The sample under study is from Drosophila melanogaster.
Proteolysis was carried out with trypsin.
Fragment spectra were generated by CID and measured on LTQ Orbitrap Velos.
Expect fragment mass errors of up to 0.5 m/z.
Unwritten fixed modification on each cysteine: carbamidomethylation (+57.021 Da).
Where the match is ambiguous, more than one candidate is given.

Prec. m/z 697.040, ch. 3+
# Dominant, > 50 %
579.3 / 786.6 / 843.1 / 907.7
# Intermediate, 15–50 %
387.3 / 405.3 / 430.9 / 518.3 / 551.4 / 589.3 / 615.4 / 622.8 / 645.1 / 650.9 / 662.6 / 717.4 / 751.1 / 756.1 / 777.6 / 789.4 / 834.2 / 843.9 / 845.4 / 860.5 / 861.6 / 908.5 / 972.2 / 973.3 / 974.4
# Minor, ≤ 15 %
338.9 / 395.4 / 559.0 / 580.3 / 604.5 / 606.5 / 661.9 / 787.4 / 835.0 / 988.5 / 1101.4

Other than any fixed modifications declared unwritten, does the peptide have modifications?
No reportable modification.

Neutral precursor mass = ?
Multiplying (m/z − 1.00728) by 3 gives a neutral mass of 2088.098 Da.

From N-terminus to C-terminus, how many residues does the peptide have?
Length: 18 residues.

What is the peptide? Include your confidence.
* HITLNPLAQQQQQALEEK - 99%

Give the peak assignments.
338.9 [b6^2+] | 395.4 [b7^2+] | 405.3 [y3] | 430.9 [b8^2+] | 518.3 [y4] | 551.4 [y9^2+] | 559.0 [b10^2+] | 579.3 [b5] | 580.3 [b5 iso1] | 589.3 [y5] | 606.5 [y10-H2O^2+] | 615.4 [y10^2+] | 622.8 [b11^2+] | 650.9 [y11^2+] | 717.4 [y6] | 751.1 [b13^2+] | 756.1 [y13^2+] | 777.6 [b14-H2O^2+] | 786.6 [b14^2+] | 789.4 [b7] | 843.1 [b15^2+] | 845.4 [y7] | 860.5 [b8] | 861.6 [b8 iso1] | 907.7 [b16^2+] | 972.2 [b17^2+] | 973.3 [y8] | 974.4 [y8 iso1] | 988.5 [b9] | 1101.4 [y9]

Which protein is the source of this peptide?
Interference hedgehog (ihog, Q9VM64), residues 773 to 790.